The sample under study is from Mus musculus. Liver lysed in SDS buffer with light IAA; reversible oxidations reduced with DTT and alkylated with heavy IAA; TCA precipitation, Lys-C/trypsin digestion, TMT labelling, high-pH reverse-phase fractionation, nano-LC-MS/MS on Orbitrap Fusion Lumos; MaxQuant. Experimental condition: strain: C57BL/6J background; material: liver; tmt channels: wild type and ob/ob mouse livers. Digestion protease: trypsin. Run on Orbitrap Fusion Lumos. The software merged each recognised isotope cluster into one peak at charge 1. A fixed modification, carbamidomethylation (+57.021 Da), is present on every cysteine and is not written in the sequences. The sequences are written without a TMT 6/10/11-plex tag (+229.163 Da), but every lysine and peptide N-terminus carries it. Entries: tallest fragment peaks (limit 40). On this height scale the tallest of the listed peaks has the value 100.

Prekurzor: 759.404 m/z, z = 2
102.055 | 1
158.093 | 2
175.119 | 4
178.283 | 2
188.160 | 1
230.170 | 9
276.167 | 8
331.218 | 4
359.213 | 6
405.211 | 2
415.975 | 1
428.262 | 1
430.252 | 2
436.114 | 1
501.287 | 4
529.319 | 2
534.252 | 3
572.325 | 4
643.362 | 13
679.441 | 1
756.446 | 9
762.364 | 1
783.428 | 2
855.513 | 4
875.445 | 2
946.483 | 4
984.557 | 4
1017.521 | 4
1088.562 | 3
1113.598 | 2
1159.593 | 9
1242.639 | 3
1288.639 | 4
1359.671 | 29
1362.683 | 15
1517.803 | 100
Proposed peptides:
1) EAAAALVEEETR [near certain, 99%]
Theoretical neutral mass: 1516.7936 Da
Share of listed intensity explained: 77%
Bonds covered: 11 of 11
Species: Mus musculus
Residues whose order the peaks leave open: none
Matched peaks:
  175.119 y1
  276.167 y2
  405.211 y3
  534.252 y4
  762.364 y6
  875.445 y7
  946.483 y8
  1017.521 y9
  1088.562 y10
  1159.593 y11
  359.213 b1
  430.252 b2
  501.287 b3
  572.325 b4
  643.362 b5
  756.446 b6
  855.513 b7
  984.557 b8
  1113.598 b9
  1242.639 b10
  158.093 y1-NH3
  331.218 a1
  1517.803 parent
  102.055 E immonium
  230.170 whole tag